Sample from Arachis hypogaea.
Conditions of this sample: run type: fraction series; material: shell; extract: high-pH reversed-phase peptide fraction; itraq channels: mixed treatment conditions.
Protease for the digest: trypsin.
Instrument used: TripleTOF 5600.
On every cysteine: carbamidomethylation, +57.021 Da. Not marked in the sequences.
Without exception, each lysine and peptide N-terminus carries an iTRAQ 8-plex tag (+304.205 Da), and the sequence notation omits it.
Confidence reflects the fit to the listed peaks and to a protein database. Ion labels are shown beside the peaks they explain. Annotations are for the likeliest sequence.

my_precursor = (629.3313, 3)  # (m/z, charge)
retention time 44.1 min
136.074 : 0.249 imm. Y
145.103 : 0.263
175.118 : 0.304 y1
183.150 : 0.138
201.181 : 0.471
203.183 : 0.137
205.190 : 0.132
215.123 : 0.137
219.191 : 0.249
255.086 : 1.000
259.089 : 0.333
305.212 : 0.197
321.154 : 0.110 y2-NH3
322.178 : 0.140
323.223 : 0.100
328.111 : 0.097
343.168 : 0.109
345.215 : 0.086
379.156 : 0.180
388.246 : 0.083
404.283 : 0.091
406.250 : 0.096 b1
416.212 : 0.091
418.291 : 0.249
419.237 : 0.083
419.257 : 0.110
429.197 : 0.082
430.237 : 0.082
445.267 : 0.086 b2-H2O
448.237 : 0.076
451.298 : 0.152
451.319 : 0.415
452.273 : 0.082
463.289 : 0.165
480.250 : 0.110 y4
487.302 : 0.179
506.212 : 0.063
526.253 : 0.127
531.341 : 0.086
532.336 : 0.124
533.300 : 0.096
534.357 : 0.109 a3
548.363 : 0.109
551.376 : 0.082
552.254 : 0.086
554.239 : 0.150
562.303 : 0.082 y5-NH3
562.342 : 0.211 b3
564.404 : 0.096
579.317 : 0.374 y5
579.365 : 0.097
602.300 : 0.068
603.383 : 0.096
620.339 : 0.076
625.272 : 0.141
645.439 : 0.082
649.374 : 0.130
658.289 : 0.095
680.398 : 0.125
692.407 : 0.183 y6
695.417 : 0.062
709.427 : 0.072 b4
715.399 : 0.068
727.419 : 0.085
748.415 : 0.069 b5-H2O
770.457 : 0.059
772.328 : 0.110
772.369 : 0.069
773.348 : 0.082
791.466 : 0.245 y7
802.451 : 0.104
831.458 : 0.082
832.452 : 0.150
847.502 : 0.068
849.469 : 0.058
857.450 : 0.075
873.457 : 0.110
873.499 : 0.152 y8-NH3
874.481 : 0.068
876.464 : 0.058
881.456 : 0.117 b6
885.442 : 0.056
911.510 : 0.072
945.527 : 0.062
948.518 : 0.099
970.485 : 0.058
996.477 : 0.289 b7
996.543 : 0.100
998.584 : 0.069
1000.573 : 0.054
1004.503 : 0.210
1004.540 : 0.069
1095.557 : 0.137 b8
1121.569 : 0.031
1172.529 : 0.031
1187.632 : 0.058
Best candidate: TGVFGDDVVIVAAYR (confidence 0.99)
Calculated mass: 1885.0252 Da
Share of listed intensity explained: 23%
Residues whose order the peaks leave open: G2-V3, G5-D6, A12-Y14